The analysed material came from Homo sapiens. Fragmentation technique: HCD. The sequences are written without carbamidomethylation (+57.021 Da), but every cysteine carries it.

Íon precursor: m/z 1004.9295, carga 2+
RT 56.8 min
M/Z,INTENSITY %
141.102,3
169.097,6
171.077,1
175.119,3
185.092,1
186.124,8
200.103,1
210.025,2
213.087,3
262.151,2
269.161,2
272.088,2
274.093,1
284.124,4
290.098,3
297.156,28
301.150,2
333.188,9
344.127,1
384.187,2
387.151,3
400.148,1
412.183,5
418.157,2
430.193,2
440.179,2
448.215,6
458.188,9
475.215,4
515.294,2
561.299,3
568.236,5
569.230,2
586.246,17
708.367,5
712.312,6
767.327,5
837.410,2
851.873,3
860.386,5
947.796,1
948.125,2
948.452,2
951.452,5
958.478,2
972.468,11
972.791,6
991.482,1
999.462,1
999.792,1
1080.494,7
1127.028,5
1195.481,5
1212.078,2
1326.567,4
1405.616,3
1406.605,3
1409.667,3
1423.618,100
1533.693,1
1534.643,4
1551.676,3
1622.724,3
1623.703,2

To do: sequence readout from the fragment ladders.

Precursor at m/z 1004.9295 and 2+, hence neutral mass 2007.844 Da.

From the C-terminus, the y series, with water plus one proton (19.018) as its origin:
y1 175.119: +156.101 = R
y2 262.151: +87.032 = S
y3 333.188: +71.037 = A
y4 448.215: +115.027 = D
y5 561.299: +113.084 = L/I
y6 708.367: +147.068 = F
y7 837.410: +129.043 = E
y8 951.452: +114.042 = N
y9 1080.494: +129.042 = E
y11 1326.567: +246.073 = possibly D + M
y12 1423.618: +97.051 = P
y13 1551.676: +128.058 = Q
y14 1622.724: +71.048 = A
End of the y ladder to MH+: 386.13 = an unassigned stretch

The b-ion series, read from the N-terminus, with a start of 1.007 (one proton):
b? 290.098: +289.091 = possibly C(+57.02) + E
b? 387.151: +97.053 = P
b? 458.188: +71.037 = A
b? 586.246: +128.058 = Q

These singly charged ions give only part of the sequence: [289.091 Da]PAQP[246.073 Da]ENEFLDASR. Leu and Ile weigh the same, so both are written L.

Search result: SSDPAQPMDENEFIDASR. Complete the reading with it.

289.091 = SSD (calculated 289.091)
246.073 = MD (calculated 246.067)
Its calculated mass is 2007.848 Da, and the precursor gives 2007.844.

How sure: almost certain, 99%
Annotated peaks: 175.119 = y1 | 262.151 = y2 | 333.188 = y3 | 448.215 = y4 | 561.299 = y5 | 708.367 = y6 | 837.410 = y7 | 951.452 = y8 | 1080.494 = y9 | 1326.567 = y11 | 1423.618 = y12 | 712.312 = y12^2 | 1551.676 = y13 | 1622.724 = y14 | 860.386 = y15^2 | 290.098 = b3 | 387.151 = b4 | 458.188 = b5 | 586.246 = b6 | 1405.616 = y12-H2O | 1534.643 = y13-NH3 | 851.873 = y15-NH3^2 | 272.088 = b3-H2O | 440.179 = b5-H2O | 568.236 = b6-H2O | 430.193 = a5 | 141.102 = internal PA-CO | 169.097 = internal PA | 185.092 = internal DP-CO | 200.103 = internal AQ | 213.087 = internal DP | 284.124 = internal DPA | 297.156 = internal PAQ | 344.127 = internal PMD | 412.183 = internal DPAQ